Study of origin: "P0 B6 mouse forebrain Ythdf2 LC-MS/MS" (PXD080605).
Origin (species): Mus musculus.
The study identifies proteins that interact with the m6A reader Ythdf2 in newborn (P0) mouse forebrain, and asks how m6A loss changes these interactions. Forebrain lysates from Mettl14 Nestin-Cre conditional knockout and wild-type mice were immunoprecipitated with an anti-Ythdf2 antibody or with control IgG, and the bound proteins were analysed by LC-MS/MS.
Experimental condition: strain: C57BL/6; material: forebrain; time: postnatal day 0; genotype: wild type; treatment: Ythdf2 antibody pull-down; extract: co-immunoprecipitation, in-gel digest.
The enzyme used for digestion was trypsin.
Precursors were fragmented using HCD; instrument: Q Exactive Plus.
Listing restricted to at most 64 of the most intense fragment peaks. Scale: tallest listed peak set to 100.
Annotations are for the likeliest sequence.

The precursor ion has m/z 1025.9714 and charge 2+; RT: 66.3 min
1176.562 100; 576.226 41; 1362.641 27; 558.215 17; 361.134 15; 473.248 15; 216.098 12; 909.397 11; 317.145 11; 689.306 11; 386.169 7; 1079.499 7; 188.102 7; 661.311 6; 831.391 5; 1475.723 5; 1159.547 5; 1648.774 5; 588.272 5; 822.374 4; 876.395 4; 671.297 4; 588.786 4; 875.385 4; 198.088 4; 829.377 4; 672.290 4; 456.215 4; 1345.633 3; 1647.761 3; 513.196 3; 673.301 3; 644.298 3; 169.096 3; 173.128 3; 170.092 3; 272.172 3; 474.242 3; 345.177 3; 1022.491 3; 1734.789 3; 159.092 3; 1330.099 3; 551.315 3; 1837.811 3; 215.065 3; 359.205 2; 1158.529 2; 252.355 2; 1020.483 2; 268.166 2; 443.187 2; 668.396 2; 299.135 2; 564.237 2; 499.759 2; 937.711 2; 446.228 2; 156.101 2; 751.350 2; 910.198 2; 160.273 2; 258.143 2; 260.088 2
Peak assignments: 272.172 y2, 359.205 y3, 473.248 y4, 588.272 y5, 822.374 y7, 909.397 y8, 1022.491 y9, 1079.499 y10, 1176.562 y11, 588.786 y11^2+, 1362.641 y12, 1475.723 y13, 1647.761 y15, 1734.789 y16, 216.098 b2, 317.145 b3, 576.226 b6, 689.306 b7, 875.385 b8, 456.215 y4-17, 1159.547 y11-17, 1345.633 y12-17, 673.301 y12-17^2+, 198.088 b2-18, 299.135 b3-18, 386.169 b4-18, 443.187 b5-18, 558.215 b6-18, 671.297 b7-18, 188.102 a2, 661.311 a7, 258.143 internal GLS, 260.088 internal SGD, 268.166 internal PGL, 361.134 internal TSGD, 159.092 imm W, 876.395 b8 M+1, 1648.774 y15 M+1
Candidate: [Carbamidomethyl]-SATSGDIWPGLSAYDNSPR
Confidence: 70%
Other contenders: another sequence or form (30%)
Neutral mass: 2049.928 Da